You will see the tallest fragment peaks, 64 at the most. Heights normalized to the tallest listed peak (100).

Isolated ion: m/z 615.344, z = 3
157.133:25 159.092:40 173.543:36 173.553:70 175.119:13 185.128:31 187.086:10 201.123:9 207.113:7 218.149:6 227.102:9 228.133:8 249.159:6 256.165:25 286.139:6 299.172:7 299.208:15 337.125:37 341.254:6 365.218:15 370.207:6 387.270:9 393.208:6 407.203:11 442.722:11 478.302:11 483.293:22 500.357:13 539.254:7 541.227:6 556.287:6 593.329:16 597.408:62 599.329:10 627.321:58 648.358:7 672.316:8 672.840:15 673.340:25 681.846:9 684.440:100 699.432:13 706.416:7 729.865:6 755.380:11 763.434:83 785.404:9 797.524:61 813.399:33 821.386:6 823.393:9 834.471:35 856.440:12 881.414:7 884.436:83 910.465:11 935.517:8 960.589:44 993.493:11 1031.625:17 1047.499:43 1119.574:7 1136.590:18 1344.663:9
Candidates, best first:
* RVENGAWAYLSPLVLR (confident)
Modified residues: none
Formula: C85H134N24O22
Monoisotopic mass: 1843.0105 Da
Bonds covered: 10 of 15
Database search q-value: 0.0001
Measured neutral mass: 1843.010 Da
Order taken from the database: R1-G5, V14-L15
Identified fragments: [(159.09, "imm. W"), (175.12, "y_1"), (201.12, "int. LS"), (299.21, "y_5^2"), (387.27, "y_3"), (407.20, "b_7^2"), (442.72, "b_8^2"), (500.36, "y_4"), (539.25, "b_5-NH3"), (556.29, "b_5"), (597.41, "y_5"), (599.33, "a_6"), (627.32, "b_6"), (672.84, "b_12^2"), (684.44, "y_6"), (785.40, "a_7"), (797.52, "y_7"), (813.40, "b_7"), (856.44, "a_8"), (884.44, "b_8"), (960.59, "y_8"), (1031.63, "y_9"), (1047.50, "b_9"), (1344.66, "b_12")]

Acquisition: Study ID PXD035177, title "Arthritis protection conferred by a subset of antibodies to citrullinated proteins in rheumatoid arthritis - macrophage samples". This one is from Mus musculus. The protein sample was treated with trypsin for digestion. The mass spectrometer used was Orbitrap Fusion Lumos, with HCD as the fragmentation method.